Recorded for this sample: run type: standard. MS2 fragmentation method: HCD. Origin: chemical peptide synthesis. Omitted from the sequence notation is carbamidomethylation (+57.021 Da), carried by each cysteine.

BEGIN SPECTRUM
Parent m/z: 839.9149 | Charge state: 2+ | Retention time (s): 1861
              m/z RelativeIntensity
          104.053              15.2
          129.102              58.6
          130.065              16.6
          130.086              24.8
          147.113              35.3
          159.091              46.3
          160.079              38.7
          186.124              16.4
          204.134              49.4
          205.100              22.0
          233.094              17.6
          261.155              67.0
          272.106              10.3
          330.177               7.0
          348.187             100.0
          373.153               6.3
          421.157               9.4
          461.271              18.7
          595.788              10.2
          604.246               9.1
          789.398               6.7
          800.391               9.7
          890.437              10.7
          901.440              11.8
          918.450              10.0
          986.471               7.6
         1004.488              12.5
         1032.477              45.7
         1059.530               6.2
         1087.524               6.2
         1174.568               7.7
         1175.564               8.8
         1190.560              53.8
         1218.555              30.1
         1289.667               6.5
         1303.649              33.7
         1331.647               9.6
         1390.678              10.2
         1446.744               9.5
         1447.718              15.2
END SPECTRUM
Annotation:
147.113 → y1 +K
204.134 → y2 +G
261.155 → y3 +G
348.187 → y4 +S
461.271 → y5 +I
890.437 → y8 +ENW
1446.744 → y13
233.094 → b2 +MT
789.398 → b7
1032.477 → b9 +EN
1218.555 → b10 +W
1331.647 → b11 +I
129.102 → y1-H2O
130.086 → y1-NH3
186.124 → y2-H2O
330.177 → y4-H2O
272.106 → b3-H2O
373.153 → b4-H2O
205.100 → a2
1004.488 → a9
1190.560 → a10
1303.649 → a11
104.053 → imm. M
159.091 → imm. W
Peptide call: MTGTLERENWISGGK
Assignment confidence: 99%
Mass error: +0.5 ppm; Precursor neutral mass: 1677.815 Da